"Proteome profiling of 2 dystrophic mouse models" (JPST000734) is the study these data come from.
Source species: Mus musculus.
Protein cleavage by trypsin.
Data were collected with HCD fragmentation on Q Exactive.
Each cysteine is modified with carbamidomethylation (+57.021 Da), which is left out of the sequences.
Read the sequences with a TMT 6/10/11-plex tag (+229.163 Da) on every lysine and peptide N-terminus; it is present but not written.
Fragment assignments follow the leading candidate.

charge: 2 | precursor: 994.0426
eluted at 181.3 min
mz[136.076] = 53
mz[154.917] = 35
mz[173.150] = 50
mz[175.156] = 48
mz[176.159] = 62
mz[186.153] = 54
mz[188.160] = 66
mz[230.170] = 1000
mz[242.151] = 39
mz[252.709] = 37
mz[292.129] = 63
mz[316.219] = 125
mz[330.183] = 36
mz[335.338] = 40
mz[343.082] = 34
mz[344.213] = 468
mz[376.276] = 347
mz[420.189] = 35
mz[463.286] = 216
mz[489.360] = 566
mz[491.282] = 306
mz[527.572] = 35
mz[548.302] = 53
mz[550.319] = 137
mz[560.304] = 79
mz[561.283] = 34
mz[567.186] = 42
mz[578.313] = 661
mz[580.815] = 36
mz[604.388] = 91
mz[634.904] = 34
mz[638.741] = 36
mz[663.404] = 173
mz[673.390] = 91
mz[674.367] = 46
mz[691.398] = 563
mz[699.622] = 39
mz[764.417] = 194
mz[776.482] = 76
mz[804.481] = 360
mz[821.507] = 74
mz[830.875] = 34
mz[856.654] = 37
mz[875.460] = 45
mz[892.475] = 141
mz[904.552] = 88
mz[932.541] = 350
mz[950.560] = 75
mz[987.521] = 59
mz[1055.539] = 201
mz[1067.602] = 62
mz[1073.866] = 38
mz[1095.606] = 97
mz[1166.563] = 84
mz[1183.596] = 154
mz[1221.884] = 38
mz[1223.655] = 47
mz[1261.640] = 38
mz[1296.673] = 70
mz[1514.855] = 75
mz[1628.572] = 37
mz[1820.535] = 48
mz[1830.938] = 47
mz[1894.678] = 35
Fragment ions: imm(Y) 136.076, whole tag 230.170, int. LQ 242.151, int. QY 292.129, a_1 316.219, b_1 344.213, y_1 376.276, int. QYQ 420.189, a_2 463.286, y_2 489.360, b_2 491.282, a_3 550.319, b_3-H2O 560.304, b_3-NH3 561.283, int. YQCD 567.186, b_3 578.313, y_3 604.388, a_4 663.404, b_4-H2O 673.390, b_4-NH3 674.367, b_4 691.398, y_4 764.417, a_5 776.482, b_5 804.481, y_5 892.475, a_6 904.552, b_6 932.541, y_6 1055.539, a_7 1067.602, b_7 1095.606, y_7-NH3 1166.563, y_7 1183.596, b_8 1223.655, y_8 1296.673
Proposed peptides:
* NFSLLQYQCDLK (0.99)
PTMs: only the fixed ones
Theoretical neutral mass: 1986.0650 Da
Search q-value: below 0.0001
Source protein: Nebulin (Neb, A0A571BF58)
Residues: 6872-6883
Species: Mus musculus
Measured neutral mass: 1986.071 Da
Residues whose order the peaks leave open: none